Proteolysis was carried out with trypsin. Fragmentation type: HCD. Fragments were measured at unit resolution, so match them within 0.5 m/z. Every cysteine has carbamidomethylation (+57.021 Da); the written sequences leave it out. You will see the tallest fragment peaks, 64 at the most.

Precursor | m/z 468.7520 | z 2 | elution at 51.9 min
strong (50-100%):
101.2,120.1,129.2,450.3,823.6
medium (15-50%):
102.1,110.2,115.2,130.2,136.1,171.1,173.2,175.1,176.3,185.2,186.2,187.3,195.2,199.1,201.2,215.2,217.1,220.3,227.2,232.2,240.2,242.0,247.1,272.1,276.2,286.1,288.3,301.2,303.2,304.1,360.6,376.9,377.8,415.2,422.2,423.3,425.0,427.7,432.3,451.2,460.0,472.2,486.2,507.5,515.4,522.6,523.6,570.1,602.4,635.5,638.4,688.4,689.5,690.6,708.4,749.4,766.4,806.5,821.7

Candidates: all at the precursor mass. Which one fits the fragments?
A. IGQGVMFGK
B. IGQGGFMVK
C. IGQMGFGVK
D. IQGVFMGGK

C

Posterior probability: 99%
Peak identities:
  120.1 imm(F)
  129.2 y1-H2O
  171.1 b2
  303.2 y3
  450.3 y4
  451.2 y4 isotope
  460.0 parent-H2O++
  507.5 y5
  638.4 y6
  749.4 y7-NH3
  766.4 y7
  823.6 y8